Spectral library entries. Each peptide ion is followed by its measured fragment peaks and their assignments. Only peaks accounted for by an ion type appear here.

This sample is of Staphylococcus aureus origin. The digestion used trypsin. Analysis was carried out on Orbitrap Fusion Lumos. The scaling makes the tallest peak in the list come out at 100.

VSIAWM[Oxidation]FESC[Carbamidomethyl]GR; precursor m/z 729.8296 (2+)
120.080 <6> [imm. F] 159.114 <7> [a2] 175.119 <7> [y1] 187.107 <14> [b2] 282.181 <32> [b3-H2O] 300.192 <8> [b3] 479.204 <21> [y4] 608.244 <25> [y5]
755.314 <94> [y6] 838.352 <66> [y7-CH4SO] 902.347 <56> [y7] 1024.434 <100> [y8-CH4SO] 1088.423 <39> [y8] 1159.461 <40> [y9]
Confidence: 99%

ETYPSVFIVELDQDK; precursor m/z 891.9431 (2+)
120.080 <2> [imm. F] 129.102 <3> [y1-H2O] 136.075 <47> [imm. Y] 157.096 <8> [internal PS-CO] 167.081 <13> [internal PS-H2O] 185.091 <15> [internal PS] 203.102 <5> [a2] 213.086 <20> [b2-H2O]
229.117 <3> [internal VE] 231.097 <10> [b2] 233.127 <4> [internal YP-CO] 244.093 <3> [internal DQ] 261.124 <3> [internal YP] 261.160 <5> [internal FI] 262.139 <2> [y2] 266.150 <16> [internal PSV-H2O]
284.160 <16> [internal PSV] 330.144 <4> [internal YPS-H2O] 334.176 <3> [internal SVF] 342.203 <4> [internal IVE] 348.154 <4> [internal YPS] 360.229 <4> [internal VFI] 372.185 <5> [y3-H2O] 373.172 <5> [y3-NH3]
376.150 <8> [b3-H2O] 390.197 <7> [y3] 431.229 <15> [internal PSVF] 447.259 <3> [internal SVFI] 457.231 <5> [internal VELD] 489.270 <4> [internal FIVE] 505.225 <20> [y4] 544.312 <10> [internal PSVFI]
618.309 <27> [y5] 643.381 <4> [internal PSVFIV] 659.306 <2> [b6-H2O] 695.370 <3> [y12 2+] 729.341 <8> [y6-H2O] 747.352 <36> [y6] 846.420 <55> [y7] 959.505 <44> [y8]
1106.571 <100> [y9] 1205.637 <28> [y10] 1292.675 <34> [y11] 1389.723 <86> [y12]
Confidence: 99%

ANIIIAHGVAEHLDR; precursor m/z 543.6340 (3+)
110.071 <6> [imm. H] 158.092 <2> [a2] 169.061 <6> [b2-NH3] 175.119 <8> [y1] 181.108 <2> [internal AH-CO] 186.087 <35> [b2] 195.088 <2> [internal HG] 199.180 <6> [internal II-CO]
200.139 <4> [internal NI-CO] 209.103 <6> [internal AH] 227.176 <7> [internal II] 228.135 <2> [internal NI] 266.125 <2> [internal AHG] 270.649 <3> [y4 2+] 271.177 <3> [a3] 282.145 <1> [b3-NH3]
290.147 <2> [y2] 294.156 <1> [internal HGV] 299.172 <12> [b3] 322.188 <5> [internal IAH] 340.258 <1> [internal III] 341.219 <2> [internal NII] 365.194 <2> [internal AHGV] 379.210 <2> [internal IAHG]
384.262 <1> [a4] 395.231 <1> [b4-NH3] 403.230 <4> [y3] 412.255 <2> [b4] 435.273 <2> [internal IIAH] 508.256 <2> [y9-H2O 2+] 540.290 <9> [y4] 669.330 <6> [y5]
740.368 <24> [y6] 839.437 <12> [y7] 896.458 <74> [y8] 1033.516 <100> [y9] 1104.553 <61> [y10] 1199.619 <3> [y11-H2O] 1217.631 <62> [y11] 1312.707 <3> [y12-H2O]
1330.723 <62> [y12] 1443.798 <19> [y13] 1557.852 <5> [y14]
Confidence: 99%

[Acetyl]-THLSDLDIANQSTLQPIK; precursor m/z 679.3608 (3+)
130.086 <2> [y1-NH3] 147.113 <7> [y1] 183.149 <3> [internal PI-CO] 186.087 <2> [internal AN] 201.123 <3> [internal LS] 211.144 <3> [internal PI] 229.118 <2> [internal DL] 242.150 <2> [internal LQ]
243.108 <3> [internal NQ] 260.197 <2> [y2] 263.114 <2> [b2-H2O] 281.124 <12> [b2] 357.250 <30> [y3] 366.217 <2> [a3] 394.209 <13> [b3] 467.298 <4> [y4-H2O]
468.283 <6> [y4-NH3] 481.242 <5> [b4] 485.309 <3> [y4] 578.259 <2> [b5-H2O] 596.269 <19> [b5] 598.393 <4> [y5] 699.441 <10> [y6] 709.354 <11> [b6]
768.462 <2> [y7-H2O] 769.448 <2> [y7-NH3] 786.473 <24> [y7] 806.370 <3> [b7-H2O] 824.380 <100> [b7] 897.512 <7> [y8-NH3] 909.471 <4> [a8] 914.538 <7> [y8]
937.469 <28> [b8] 1008.502 <13> [b9] 1011.548 <5> [y9-NH3] 1028.573 <15> [y9] 1082.584 <6> [y10-NH3] 1099.617 <5> [y10] 1122.555 <2> [b10] 1250.607 <5> [b11]
Confidence: 99%